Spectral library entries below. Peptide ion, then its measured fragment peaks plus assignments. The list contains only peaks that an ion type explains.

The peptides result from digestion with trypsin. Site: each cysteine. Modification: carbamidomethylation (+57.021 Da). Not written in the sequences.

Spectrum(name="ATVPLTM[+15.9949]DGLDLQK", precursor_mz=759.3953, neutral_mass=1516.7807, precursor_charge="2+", msms=[
    (1246.6124, 229, "y11"),
    (1182.6371, 111, "y11-CH4SO"),
    (1149.6034, 45, "y10"),
    (1085.5745, 44, "y10-CH4SO"),
    (1036.5021, 175, "y9"),
    (935.4420, 68, "y8"),
    (871.4410, 22, "y8-CH4SO"),
    (788.4089, 111, "y7"),
    (673.3545, 211, "y12 2+"),
    (664.8416, 21, "y12-NH3 2+"),
    (623.8188, 1000, "y11 2+"),
    (615.3131, 118, "y11-NH3 2+"),
    (614.8146, 98, "y11-H2O 2+"),
    (591.8201, 128, "y11-CH4SO 2+"),
    (575.2942, 41, "y10 2+"),
    (574.2546, 85, "int PLTM[+15.9949]D"),
    (518.7537, 57, "y9 2+"),
    (503.2779, 50, "y4"),
    (468.2223, 23, "y8 2+"),
    (459.2311, 46, "y8-H2O 2+"),
    (388.2566, 114, "y3"),
    (369.2108, 39, "b4"),
    (275.1689, 126, "y2"),
    (272.1588, 27, "b3"),
    (258.1405, 39, "y2-NH3"),
    (257.1595, 26, "y2-H2O"),
    (254.1479, 381, "b3-H2O"),
    (211.1441, 101, "int PL"),
    (201.1239, 25, "int TV"),
    (183.1489, 289, "int PL-CO"),
    (173.1269, 25, "int TV-CO"),
    (173.0911, 137, "b2"),
    (155.0811, 69, "b2-H2O"),
    (147.1145, 42, "y1")
])
Posterior probability: 99%

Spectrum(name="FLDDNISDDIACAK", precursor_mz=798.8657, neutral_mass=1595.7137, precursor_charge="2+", msms=[
    (1336.5696, 77, "y12"),
    (1106.5272, 83, "y10"),
    (992.4695, 122, "y9"),
    (879.3929, 680, "y8"),
    (562.3041, 101, "y5"),
    (491.2186, 126, "b4"),
    (458.1880, 319, "int LDDN"),
    (449.2182, 398, "y4"),
    (378.1797, 264, "y3"),
    (343.1590, 71, "int DNI"),
    (318.0921, 398, "int SDD"),
    (261.1577, 395, "b2"),
    (233.1676, 1000, "a2"),
    (218.1493, 181, "y2")
])
Posterior probability: 99%